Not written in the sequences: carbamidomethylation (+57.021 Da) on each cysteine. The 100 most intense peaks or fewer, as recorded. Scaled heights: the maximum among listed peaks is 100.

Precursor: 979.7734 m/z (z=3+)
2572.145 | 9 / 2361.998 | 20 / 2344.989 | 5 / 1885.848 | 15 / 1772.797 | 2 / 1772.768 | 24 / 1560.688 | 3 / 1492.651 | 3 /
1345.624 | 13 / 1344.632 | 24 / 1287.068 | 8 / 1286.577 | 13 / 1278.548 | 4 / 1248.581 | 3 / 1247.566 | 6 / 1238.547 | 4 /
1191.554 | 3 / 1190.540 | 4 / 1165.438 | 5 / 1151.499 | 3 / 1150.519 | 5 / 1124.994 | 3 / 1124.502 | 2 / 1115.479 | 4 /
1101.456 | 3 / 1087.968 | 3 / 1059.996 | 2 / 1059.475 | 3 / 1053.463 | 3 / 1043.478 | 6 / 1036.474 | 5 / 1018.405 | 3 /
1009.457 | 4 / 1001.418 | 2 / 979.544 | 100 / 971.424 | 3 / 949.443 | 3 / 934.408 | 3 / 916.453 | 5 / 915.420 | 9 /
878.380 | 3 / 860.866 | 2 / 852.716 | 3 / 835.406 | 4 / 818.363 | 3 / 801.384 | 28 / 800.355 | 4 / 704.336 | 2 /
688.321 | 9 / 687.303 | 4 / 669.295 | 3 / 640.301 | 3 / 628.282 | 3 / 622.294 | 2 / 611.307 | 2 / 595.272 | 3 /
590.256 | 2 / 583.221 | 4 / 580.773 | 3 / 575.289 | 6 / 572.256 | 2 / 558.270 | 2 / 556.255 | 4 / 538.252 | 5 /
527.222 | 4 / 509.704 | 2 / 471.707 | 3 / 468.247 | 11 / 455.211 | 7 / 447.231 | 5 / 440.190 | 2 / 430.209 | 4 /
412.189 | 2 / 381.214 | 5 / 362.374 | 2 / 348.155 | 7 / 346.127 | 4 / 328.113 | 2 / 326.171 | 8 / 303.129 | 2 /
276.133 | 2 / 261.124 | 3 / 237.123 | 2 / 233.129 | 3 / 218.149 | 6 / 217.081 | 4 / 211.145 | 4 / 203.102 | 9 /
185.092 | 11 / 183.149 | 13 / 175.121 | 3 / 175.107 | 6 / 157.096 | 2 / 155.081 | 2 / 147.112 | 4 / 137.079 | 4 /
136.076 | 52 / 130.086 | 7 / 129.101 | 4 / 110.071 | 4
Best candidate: SSQHSLCSMM[+15.9949]IVDTPGFQNPEQGGSAR
Match confidence: confident, 98%
Not ruled out: none
Theoretical neutral mass: 2936.2851 Da
Explained intensity: 25%
Bond coverage: 19 of 26
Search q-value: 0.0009
Neutral mass: 2936.298 Da
Matched peaks: 801.384 -> y(8); 1344.632 -> y(13); 1345.624 -> y(13) iso1; 915.420 -> y(9); 575.289 -> y(6); 1043.478 -> y(10); 1247.566 -> y(12); 447.231 -> y(5); 1165.438 -> b(10); 2344.989 -> b(21)-H2O; 527.222 -> b(5); 430.209 -> y(5)-NH3; 583.221 -> b(10) 2+; 110.071 -> imm. H; 1278.548 -> b(11); 1190.540 -> y(11); 687.303 -> y(7)-NH3; 1560.688 -> y(15); 1018.405 -> b(9); 640.301 -> b(6); 175.121 -> y(1); 1492.651 -> b(13); 622.294 -> b(6)-H2O; 509.704 -> b(9) 2+; 440.190 -> b(4); 558.270 -> y(6)-NH3; 704.336 -> y(7); 303.129 -> b(3)

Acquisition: Enzyme used for proteolysis: trypsin. Instrument for these spectra: Orbitrap Fusion Lumos.